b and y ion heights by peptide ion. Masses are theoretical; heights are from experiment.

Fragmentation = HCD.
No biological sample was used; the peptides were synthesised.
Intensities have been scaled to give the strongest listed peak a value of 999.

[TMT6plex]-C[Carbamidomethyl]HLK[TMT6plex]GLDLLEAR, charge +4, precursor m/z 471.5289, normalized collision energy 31
175.119, 160 "y1"
244.645, 30 "y4²⁺"
246.156, 310 "y2"
264.134, 170 "b2²⁺"
320.676, 80 "b3²⁺"
333.205, 300 "b4³⁺"
352.213, 340 "b5³⁺"
375.199, 340 "y3"
389.907, 80 "b6³⁺"
390.201, 60 "b1"
428.250, 999 "b7³⁺"
465.944, 140 "b8³⁺"
488.283, 370 "y4"
498.638, 20 "y11³⁺"
503.639, 10 "b9³⁺"
527.260, 460 "b2"
527.815, 140 "b5²⁺"
546.653, 20 "b10³⁺"
584.357, 50 "b6²⁺"
601.367, 250 "y5"
622.382, 340 "y9²⁺"
641.871, 470 "b7²⁺"
678.924, 90 "y10²⁺"
698.413, 190 "b8²⁺"
716.394, 320 "y6"
754.955, 20 "b9²⁺"
829.478, 50 "y7"
886.499, 150 "y8"

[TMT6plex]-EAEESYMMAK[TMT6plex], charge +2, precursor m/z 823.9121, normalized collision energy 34
359.213, 699 "b1"
376.276, 999 "y1"
447.313, 559 "y2"
559.292, 340 "b3"
578.353, 639 "y3"
688.335, 889 "b4"
709.394, 300 "y4"
775.367, 709 "b5"
872.457, 639 "y5"
938.430, 649 "b6"
959.489, 350 "y6"
1069.471, 819 "b7"
1200.511, 270 "b8"
1217.574, 230 "y8"
1271.549, 250 "b9"
1288.611, 300 "y9"

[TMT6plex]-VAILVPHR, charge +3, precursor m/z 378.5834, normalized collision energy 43
156.593, 10 "y2²⁺"
175.119, 370 "y1"
205.119, 30 "y3²⁺"
312.178, 130 "y2"
329.239, 370 "b1"
400.276, 999 "b2"
409.231, 320 "y3"
508.299, 30 "y4"
513.360, 430 "b3"
626.444, 40 "b4"

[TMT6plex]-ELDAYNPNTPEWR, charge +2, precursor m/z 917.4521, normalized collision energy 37
175.119, 300 "y1"
359.213, 519 "b1"
361.198, 500 "y2"
472.297, 160 "b2"
587.324, 999 "b3"
658.361, 400 "b4"
688.341, 70 "y5"
802.384, 20 "y6"
821.424, 310 "b5"
899.437, 310 "y7"
935.467, 420 "b6"
1013.480, 120 "y8"
1032.520, 30 "b7"
1146.563, 50 "b8"
1176.543, 80 "y9"
1247.580, 370 "y10"
1362.607, 90 "y11"
1473.706, 20 "b11"
1475.691, 80 "y12"

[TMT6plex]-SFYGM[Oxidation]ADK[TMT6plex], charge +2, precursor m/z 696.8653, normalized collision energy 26
317.202, 140 "b1"
376.276, 999 "y1"
464.271, 160 "b2"
491.303, 80 "y2"
562.340, 100 "y3"
627.334, 230 "b3"
684.355, 30 "b4"
709.375, 30 "y4"
766.397, 170 "y5"
831.391, 60 "b5"
902.428, 30 "b6"
929.460, 130 "y6"
1017.455, 639 "b7"
1076.528, 90 "y7"

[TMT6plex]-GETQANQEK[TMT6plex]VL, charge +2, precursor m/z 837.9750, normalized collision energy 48
231.170, 160 "y2"
287.192, 519 "b1"
416.234, 999 "b2"
517.282, 539 "b3"
588.428, 160 "y3"
645.341, 729 "b4"
716.378, 280 "b5"
830.421, 290 "b6"
845.529, 20 "y5"
958.479, 120 "b7"
1030.609, 20 "y7"
1087.522, 90 "b8"

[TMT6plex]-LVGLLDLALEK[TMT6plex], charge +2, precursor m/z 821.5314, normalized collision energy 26
343.254, 619 "b1"
376.276, 999 "y1"
442.323, 559 "b2"
505.318, 410 "y2"
612.428, 340 "b4"
689.440, 240 "y4"
725.512, 330 "b5"
802.524, 779 "y5"
840.539, 849 "b6"
917.551, 280 "y6"
953.623, 170 "b7"
1024.660, 160 "b8"
1030.635, 200 "y7"
1137.745, 190 "b9"
1143.719, 190 "y8"
1200.740, 420 "y9"
1266.787, 290 "b10"
1299.808, 420 "y10"

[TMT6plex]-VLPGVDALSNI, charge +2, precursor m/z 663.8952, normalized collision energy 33
132.102, 30 "y1"
246.145, 240 "y2"
329.239, 130 "b1"
333.177, 130 "y3"
442.323, 899 "b2"
446.261, 20 "y4"
596.397, 330 "b4"
695.465, 260 "b5"
810.492, 699 "b6"
881.529, 999 "b7"
885.468, 20 "y9"
994.613, 300 "b8"
1081.646, 140 "b9"
1195.688, 30 "b10"

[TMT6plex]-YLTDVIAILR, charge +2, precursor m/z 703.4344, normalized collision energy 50
175.119, 979 "y1"
288.203, 150 "y2"
393.234, 509 "b1"
401.287, 40 "y3"
472.324, 60 "y4"
506.318, 170 "b2"
507.321, 30 "y9²⁺"
585.408, 40 "y5"
607.365, 70 "b3"
684.477, 160 "y6"
722.392, 999 "b4"
799.504, 20 "y7"
821.461, 250 "b5"
900.551, 10 "y8"
934.545, 50 "b6"
1005.582, 10 "b7"
1013.635, 10 "y9"

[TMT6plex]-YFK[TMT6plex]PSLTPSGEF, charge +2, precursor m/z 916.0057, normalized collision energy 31
166.086, 40 "y1"
352.150, 20 "y3"
393.234, 120 "b1"
439.182, 20 "y4"
536.235, 529 "y5"
540.302, 80 "b2"
597.868, 390 "b6²⁺"
637.283, 100 "y6"
648.392, 999 "b7²⁺"
696.918, 30 "b8²⁺"
740.434, 330 "b9²⁺"
768.945, 190 "b10²⁺"
833.466, 779 "b11²⁺"
897.560, 470 "b3"
934.452, 170 "y9"
1081.645, 100 "b5"
1194.729, 230 "b6"
1291.710, 60 "y10"
1295.776, 519 "b7"
1438.778, 80 "y11"
1479.861, 20 "b9"